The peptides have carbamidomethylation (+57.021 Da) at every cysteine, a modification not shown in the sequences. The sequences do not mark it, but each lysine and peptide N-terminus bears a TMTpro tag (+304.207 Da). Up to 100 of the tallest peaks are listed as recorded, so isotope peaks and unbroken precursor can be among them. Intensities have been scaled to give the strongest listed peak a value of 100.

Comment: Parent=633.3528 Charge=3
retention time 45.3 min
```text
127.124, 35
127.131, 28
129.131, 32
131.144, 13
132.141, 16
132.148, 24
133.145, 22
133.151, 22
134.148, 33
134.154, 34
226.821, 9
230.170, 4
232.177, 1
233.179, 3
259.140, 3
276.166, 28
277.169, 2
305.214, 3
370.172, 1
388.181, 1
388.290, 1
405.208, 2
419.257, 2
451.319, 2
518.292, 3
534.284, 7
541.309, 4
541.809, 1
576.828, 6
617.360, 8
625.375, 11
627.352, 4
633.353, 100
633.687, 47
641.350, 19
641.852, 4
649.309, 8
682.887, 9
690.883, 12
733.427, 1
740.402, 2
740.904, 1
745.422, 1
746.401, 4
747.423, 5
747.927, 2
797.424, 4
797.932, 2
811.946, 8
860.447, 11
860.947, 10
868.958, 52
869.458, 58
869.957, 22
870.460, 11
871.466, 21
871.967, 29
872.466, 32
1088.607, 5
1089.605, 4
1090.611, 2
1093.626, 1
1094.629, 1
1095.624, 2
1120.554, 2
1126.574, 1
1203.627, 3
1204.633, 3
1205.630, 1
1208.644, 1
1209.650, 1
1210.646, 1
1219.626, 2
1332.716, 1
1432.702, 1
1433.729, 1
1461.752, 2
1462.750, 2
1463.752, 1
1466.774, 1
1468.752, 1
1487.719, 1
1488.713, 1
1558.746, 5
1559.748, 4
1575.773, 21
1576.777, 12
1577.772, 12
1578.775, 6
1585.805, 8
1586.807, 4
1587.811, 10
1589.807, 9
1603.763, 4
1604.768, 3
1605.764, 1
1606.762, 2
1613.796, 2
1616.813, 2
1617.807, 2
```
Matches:
* NDDKAEVIETR (99%)
Monoisotopic mass: 1897.0402 Da
Interpreted peaks: tag reporter (127.12); tag reporter (127.13); tag reporter (129.13); tag reporter (131.14); tag reporter (132.14); tag reporter (132.15); tag reporter (133.15); tag reporter (133.15); tag reporter (134.15); tag reporter (134.15); y2-NH3 (259.14); y2 (276.17); y2 iso1 (277.17); intact tag (305.21); y3-NH3 (388.18); y3 (405.21); b1 (419.26); y4 (518.29); b2 (534.28); b4 2+ (541.31); b4 2+ iso1 (541.81); b5 2+ (576.83); y5 (617.36); y8 2+ (625.38); parent-H2O 3+ (627.35); parent 3+ (633.35); parent 3+ iso1 (633.69); b6 2+ (641.35); b6 2+ iso1 (641.85); b3 (649.31); y9 2+ (682.89); b7 2+ (690.88); y10 2+ (740.40); y10 2+ iso1 (740.90); y6 (746.40); b8 2+ (747.42); b8 2+ iso1 (747.93); b9 2+ (811.95)

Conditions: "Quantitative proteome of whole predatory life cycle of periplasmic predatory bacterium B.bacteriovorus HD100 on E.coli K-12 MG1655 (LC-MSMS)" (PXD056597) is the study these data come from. The sample originates from Bdellovibrio bacteriovorus HD100. The peptides come from proteins digested with trypsin. Instrument | Orbitrap Fusion Lumos.